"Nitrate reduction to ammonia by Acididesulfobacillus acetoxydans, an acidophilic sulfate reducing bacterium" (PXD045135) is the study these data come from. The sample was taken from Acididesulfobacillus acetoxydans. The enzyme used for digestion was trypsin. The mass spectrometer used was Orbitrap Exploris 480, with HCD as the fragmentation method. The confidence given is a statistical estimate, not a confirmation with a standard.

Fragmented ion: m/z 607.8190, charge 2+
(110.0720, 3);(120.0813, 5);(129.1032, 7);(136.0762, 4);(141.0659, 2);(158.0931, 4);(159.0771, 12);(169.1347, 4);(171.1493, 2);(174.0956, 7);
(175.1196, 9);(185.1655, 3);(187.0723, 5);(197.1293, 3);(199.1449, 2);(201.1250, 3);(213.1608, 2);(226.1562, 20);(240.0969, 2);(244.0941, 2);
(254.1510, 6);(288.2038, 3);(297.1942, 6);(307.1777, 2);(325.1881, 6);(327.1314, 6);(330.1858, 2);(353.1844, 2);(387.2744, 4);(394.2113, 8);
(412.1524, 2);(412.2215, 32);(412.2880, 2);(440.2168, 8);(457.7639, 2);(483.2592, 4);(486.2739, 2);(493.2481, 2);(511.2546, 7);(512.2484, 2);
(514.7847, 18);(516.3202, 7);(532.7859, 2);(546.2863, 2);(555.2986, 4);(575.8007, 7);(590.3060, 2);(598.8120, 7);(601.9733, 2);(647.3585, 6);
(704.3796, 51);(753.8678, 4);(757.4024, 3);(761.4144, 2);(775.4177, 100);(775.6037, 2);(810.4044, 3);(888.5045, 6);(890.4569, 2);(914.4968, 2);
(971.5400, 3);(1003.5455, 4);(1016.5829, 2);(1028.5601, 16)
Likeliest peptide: DAGT[Dehydrated]IAGMEVLR
Estimated probability: 0.90
Formula: C51H87N15O17S; Calculated monoisotopic mass: 1213.6125 Da; Bond coverage: 10 of 11; Taxon: Acididesulfobacillus acetoxydans; Precursor neutral mass: 1213.623 Da; Order not fixed by the main ion series: D1-A2
Identified fragments: y1 = 175.1196 | y2 = 288.2038 | y3 = 387.2744 | y4 = 516.3202 | y5 = 647.3585 | y6 = 704.3796 | y7 = 775.4177 | y8 = 888.5045 | y9 = 971.5400 | y9(2+) = 486.2739 | y10 = 1028.5601 | y10(2+) = 514.7847 | b2 = 187.0723 | b3 = 244.0941 | b4 = 327.1314 | b5 = 440.2168 | b6 = 511.2546 | y1-17 = 158.0931 | y7-18 = 757.4024 | b6-18 = 493.2481 | a2 = 159.0771 | a5 = 412.2215 | a6 = 483.2592 | precursor-18(2+) = 598.8120 | GT[Dehydrated] internal = 141.0659 | T[Dehydrated]I-28 internal = 169.1347 | VL-28 internal = 185.1655 | T[Dehydrated]I internal = 197.1293 | VL internal = 213.1608 | GT[Dehydrated]I internal = 254.1510 | AGT[Dehydrated]I internal = 325.1881